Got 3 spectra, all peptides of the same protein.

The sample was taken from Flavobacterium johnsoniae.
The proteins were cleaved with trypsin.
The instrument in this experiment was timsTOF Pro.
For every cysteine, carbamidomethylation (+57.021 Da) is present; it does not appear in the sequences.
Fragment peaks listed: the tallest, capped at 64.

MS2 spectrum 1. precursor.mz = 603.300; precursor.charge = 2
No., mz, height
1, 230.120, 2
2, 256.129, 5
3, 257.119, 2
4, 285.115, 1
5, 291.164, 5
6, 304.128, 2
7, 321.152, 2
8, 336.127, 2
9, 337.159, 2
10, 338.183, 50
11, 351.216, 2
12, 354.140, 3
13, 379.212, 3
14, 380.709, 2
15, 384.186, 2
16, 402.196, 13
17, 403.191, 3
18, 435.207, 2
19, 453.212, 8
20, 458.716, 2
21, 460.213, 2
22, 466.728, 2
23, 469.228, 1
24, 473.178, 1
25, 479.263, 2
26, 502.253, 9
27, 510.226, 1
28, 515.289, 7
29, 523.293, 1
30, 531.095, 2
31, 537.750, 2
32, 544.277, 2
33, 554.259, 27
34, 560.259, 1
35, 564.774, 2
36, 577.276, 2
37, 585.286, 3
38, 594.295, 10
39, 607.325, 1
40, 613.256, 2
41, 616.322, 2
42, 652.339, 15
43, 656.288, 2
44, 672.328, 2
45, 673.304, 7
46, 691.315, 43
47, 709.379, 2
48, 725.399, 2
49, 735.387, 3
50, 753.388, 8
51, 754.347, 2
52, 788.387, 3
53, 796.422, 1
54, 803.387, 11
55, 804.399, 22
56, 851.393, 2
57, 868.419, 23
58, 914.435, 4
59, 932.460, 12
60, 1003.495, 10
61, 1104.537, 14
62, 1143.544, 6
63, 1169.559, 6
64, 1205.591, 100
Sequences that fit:
1. TTAQIHTN[+0.9840]YR, 99%
Identified fragments: b3-18 = 256.129, y2-17 = 321.152, internal-HTN[+0.9840]-18 = 336.127, y5-18^2 = 337.159, y2 = 338.183, internal-HTN[+0.9840] = 354.140, internal-QIH = 379.212, b4-18 = 384.186, b4 = 402.196, y3 = 453.212, y7^2 = 466.728, y8^2 = 502.253, b5 = 515.289, y4 = 554.259, p-18^2 = 594.295, b6 = 652.339, y5-18 = 673.304, y5 = 691.315, b7-18 = 735.387, b7 = 753.388, y6 = 804.399, b8-17 = 851.393, b8 = 868.419, y7-18 = 914.435, y7 = 932.460, y8 = 1003.495, y9 = 1104.537, p = 1205.591

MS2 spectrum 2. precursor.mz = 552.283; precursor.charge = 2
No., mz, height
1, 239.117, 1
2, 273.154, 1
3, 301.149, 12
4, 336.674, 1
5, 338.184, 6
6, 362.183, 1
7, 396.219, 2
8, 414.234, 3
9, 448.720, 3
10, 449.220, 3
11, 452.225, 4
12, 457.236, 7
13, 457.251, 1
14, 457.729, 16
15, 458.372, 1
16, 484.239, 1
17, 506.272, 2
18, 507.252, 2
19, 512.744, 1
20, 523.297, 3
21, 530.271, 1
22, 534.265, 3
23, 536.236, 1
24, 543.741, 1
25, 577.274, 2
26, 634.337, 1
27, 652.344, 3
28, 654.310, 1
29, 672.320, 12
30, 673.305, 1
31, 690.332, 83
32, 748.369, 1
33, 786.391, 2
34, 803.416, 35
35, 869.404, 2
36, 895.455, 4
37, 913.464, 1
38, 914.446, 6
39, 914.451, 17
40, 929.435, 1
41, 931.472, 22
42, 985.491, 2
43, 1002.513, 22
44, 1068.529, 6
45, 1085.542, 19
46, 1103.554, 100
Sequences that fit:
1. TAQIHTNYR, 99%
Identified fragments: a3 = 273.154, b3 = 301.149, y2 = 338.184, b4-18 = 396.219, b4 = 414.234, y3 = 452.225, y7-18^2 = 457.236, y7-17^2 = 457.729, b5-17 = 534.265, b6-18 = 634.337, b6 = 652.344, y5-18 = 672.320, y5-17 = 673.305, y5 = 690.332, b7-18 = 748.369, y6-17 = 786.391, y6 = 803.416, y7-18 = 913.464, y7-17 = 914.446, b8 = 929.435, y7 = 931.472, y8-17 = 985.491, y8 = 1002.513, p = 1103.554

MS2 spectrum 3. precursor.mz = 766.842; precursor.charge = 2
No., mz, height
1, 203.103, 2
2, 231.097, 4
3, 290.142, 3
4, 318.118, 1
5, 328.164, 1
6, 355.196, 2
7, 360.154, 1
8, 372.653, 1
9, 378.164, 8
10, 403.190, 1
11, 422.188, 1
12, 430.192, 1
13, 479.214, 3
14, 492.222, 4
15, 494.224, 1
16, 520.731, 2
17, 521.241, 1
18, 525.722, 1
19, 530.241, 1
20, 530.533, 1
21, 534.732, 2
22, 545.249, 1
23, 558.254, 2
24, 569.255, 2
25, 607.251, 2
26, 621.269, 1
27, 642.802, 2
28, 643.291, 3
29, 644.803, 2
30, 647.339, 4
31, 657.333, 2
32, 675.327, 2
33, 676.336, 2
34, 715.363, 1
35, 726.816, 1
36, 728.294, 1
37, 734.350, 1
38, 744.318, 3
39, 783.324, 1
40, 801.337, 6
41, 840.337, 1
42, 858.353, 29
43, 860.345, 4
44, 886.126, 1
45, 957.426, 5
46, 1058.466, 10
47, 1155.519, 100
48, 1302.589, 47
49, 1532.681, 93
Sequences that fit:
1. TEFPTVGGHDAMDR, 99%
Identified fragments: a2 = 203.103, b2 = 231.097, y2 = 290.142, internal-PTVG = 355.196, b3-18 = 360.154, b3 = 378.164, y9^2 = 479.214, y4 = 492.222, y10-18^2 = 520.731, b10^2 = 521.241, b5-18 = 558.254, y11-18^2 = 569.255, y5 = 607.251, y12-18^2 = 642.802, y12-17^2 = 643.291, a6 = 647.339, b6-18 = 657.333, b6 = 675.327, y6 = 744.318, y7-18 = 783.324, y7 = 801.337, y8-18 = 840.337, y8 = 858.353, y9 = 957.426, y10 = 1058.466, y11 = 1155.519, y12 = 1302.589, p = 1532.681

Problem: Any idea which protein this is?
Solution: Outer membrane protein beta-barrel domain-containing protein (BKM63_07515, A0A1J7CAI1).

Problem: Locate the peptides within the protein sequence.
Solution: TEFPTVGGHDAMDR (43-56), TTAQIHTNYR (253-262), TAQIHTNYR (254-262).

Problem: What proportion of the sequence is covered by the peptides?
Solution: The protein has 307 residues and they cover 24 of them (8%).